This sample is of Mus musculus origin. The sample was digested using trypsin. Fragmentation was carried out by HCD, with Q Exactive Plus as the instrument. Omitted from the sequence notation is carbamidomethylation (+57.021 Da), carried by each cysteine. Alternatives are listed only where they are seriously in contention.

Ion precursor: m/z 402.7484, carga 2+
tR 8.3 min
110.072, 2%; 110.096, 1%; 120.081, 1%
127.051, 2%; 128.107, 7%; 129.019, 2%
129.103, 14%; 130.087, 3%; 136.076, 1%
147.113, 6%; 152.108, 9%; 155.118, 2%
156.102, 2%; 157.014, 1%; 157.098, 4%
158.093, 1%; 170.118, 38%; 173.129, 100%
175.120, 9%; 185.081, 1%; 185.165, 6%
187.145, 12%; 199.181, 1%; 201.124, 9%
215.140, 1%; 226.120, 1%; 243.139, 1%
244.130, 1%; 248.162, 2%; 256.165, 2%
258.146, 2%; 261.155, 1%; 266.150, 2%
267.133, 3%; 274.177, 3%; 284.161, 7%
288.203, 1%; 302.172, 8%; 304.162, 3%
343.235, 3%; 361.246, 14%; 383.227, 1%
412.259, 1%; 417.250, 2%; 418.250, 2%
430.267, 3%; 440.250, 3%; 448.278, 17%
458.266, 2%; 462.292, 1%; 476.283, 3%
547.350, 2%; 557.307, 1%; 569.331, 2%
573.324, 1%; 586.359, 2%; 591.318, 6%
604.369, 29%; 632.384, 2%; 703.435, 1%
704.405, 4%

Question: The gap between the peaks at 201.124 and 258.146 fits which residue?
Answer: The separation is 57.022, consistent with glycine (G) at residue mass 57.021.

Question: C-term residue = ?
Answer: K, lysine.

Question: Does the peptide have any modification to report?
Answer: Yes, it carries hydroxyisobutyrylation on K6.

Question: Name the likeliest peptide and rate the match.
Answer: TVGVSK[hydroxyisobutyryl]K
Confidence: 90%

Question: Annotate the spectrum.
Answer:
173.129 a2+
604.369 y5+
448.278 y3+
129.103 y1-H2O+
361.246 y2+
201.124 b2+
302.172 internal-SK[hydroxyisobutyryl]
284.161 internal-SK[hydroxyisobutyryl]-H2O
147.113 y1+
157.098 internal-VG
343.235 y2-H2O+
430.267 y3-H2O+
130.087 y1-NH3+
274.177 y4++
586.359 y5-H2O+
258.146 b3+
256.165 internal-VGV
547.350 y4+
458.266 internal-GVSK[hydroxyisobutyryl]
226.120 internal-GVS-H2O
703.435 y6+
244.130 internal-GVS

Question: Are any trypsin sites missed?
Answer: None were missed.

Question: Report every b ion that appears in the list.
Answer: b2 and b3.

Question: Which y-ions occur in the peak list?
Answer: y1, y2, y3, y4, y5 and y6.

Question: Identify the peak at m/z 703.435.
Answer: m/z 703.435 corresponds to y6+, i.e. the last 6 residues (VGVSKK), charge 1+.